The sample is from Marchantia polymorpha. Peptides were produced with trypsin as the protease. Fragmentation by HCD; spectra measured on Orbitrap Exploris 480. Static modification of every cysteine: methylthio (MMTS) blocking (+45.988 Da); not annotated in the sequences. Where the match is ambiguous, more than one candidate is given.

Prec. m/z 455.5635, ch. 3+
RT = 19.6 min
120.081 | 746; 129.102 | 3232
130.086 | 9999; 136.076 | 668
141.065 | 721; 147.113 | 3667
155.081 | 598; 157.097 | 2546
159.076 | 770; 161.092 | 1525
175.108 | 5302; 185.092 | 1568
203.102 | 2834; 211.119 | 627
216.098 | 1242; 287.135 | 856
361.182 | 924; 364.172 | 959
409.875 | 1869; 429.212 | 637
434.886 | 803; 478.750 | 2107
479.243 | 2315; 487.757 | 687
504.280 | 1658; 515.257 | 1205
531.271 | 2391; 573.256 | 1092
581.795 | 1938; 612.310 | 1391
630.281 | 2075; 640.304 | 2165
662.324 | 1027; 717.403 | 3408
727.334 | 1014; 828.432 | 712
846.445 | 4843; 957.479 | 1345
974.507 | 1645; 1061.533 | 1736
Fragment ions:
ion	m/z
y1	147.113
y4	504.280
y6	717.403
y7	846.445
y8	974.507
y8(2+)	487.757
y9	1061.533
y9(2+)	531.271
y10(2+)	581.795
b2	203.102
y1-18	129.102
y1-17	130.086
y7-18	828.432
y8-17	957.479
y8-18(2+)	478.750
y8-17(2+)	479.243
b2-18	185.092
a2	175.108
internal SQ	216.098
Y immonium	136.076
Suggested sequence: TTTSQEGRPPYK 0.99
Modified residues: none
Elemental formula: C58H93N17O21
Theoretical neutral mass: 1363.6732 Da
Precursor error: -3.3 ppm
Intensity explained: 69%
Neutral mass: 1363.669 Da
Residues whose order the peaks leave open: G7-R8, P9-Y11